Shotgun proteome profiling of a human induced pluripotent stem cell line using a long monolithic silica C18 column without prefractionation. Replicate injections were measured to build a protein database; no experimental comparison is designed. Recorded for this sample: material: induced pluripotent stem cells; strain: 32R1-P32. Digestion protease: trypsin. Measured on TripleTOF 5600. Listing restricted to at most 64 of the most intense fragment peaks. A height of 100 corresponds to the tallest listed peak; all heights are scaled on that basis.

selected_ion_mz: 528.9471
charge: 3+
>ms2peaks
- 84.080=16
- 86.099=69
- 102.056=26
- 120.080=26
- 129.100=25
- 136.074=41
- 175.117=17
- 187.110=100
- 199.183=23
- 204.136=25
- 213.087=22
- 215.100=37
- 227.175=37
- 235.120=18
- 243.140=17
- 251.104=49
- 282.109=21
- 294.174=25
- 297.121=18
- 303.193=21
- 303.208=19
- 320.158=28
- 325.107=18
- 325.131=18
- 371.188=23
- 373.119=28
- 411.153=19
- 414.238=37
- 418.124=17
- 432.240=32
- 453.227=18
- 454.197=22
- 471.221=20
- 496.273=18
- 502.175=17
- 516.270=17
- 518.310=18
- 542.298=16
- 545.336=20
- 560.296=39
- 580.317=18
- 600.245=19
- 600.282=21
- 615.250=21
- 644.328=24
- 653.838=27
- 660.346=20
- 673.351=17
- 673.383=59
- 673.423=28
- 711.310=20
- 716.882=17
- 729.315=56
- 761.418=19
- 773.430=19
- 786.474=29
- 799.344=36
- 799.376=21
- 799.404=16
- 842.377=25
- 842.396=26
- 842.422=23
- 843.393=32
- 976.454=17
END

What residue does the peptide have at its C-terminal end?
Residue: lysine (K).

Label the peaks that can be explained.
204.136 → y(2)
303.208 → y(3)
432.240 → y(4)
560.296 → y(5)
673.383 → y(6)
786.474 → y(7)
644.328 → y(11)^2
227.175 → b(2)
799.376 → b(7)
187.110 → y(2)-NH3
414.238 → y(4)-H2O
542.298 → y(5)-H2O
199.183 → a(2)
373.119 → internal PDC[Carbamidomethyl]
615.250 → internal PDC[Carbamidomethyl]EI
84.080 → immonium K-NH3
86.099 → immonium L/I
102.056 → immonium E

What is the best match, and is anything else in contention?
LLAPDC[Carbamidomethyl]EIIQEVGK
How sure: 99%

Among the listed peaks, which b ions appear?
b2 and b7.

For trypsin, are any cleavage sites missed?
Missed sites: 0.

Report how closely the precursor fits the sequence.
With a calculated m/z of 528.9482, the error comes to -2.2 ppm.